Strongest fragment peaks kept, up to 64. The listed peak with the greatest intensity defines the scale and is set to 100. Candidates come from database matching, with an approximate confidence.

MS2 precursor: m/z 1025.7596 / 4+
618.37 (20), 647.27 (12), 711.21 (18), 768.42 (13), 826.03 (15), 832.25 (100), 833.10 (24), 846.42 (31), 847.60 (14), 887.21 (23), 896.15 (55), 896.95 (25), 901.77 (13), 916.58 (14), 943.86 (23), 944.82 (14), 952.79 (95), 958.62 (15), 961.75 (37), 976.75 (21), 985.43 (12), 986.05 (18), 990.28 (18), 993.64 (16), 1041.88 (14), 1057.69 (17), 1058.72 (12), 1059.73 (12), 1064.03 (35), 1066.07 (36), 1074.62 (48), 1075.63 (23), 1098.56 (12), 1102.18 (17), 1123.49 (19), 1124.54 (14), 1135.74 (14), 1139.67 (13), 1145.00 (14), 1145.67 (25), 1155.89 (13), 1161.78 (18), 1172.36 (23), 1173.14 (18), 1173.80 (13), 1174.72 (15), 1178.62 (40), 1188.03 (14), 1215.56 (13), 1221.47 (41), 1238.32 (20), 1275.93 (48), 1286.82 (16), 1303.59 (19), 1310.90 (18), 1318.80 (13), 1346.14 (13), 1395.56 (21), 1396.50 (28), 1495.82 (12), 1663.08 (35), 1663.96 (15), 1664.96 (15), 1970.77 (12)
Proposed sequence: GSYMEVEDNRSQVETEDLILKPGVVHVIDIDRGEEK isolated at M+1 - fairly confident, 90%
Modified residues: none
Formula: C175H284N48O63S
Theoretical neutral mass: 4098.0216 Da
Share of listed intensity explained: 54%
Protein match: Aquaporin-4 (Aqp4, P55088)
Protein positions: 275-310
Protein's organism: Mus musculus
Order taken from the database: G1-E7, N9-Q12, L20-K21, P22-V24, I30-D31, R32-K36
Ions assigned: 618.37 (y5+), 768.42 (a7+), 826.03 (y22+++), 832.25 (y15++), 846.42 (y7+), 847.60 (y7+ isotope), 896.15 (y16++ or y24-H2O+++), 952.79 (y17++), 961.75 (y8+), 985.43 (b17++), 1041.88 (b18++), 1064.03 (y28+++), 1066.07 (y19++), 1074.62 (y9+), 1075.63 (y9+ isotope), 1098.56 (b19++), 1102.18 (y29+++), 1123.49 (y20++), 1173.80 (y10+), 1188.03 (y21++), 1238.32 (y22++), 1310.90 (y11+), 1346.14 (b24++), 1395.56 (b25++), 1396.50 (b12+), 1495.82 (b13+), 1663.08 (y15+), 1663.96 (y15+ isotope)

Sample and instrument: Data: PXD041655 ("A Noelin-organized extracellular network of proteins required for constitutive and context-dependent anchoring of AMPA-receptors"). Species listed for the study: Mus musculus and Rattus norvegicus. Experimental condition: method: Orbitrap Elite, nanoLC-MS/MS, CID top-10, positive; genotype: wild type; treatment: affinity purification with anti-GluA1-4 antibody mix. enzyme=trypsin. Fragmentation used: CID. Fragment m/z values are accurate only to about 0.5.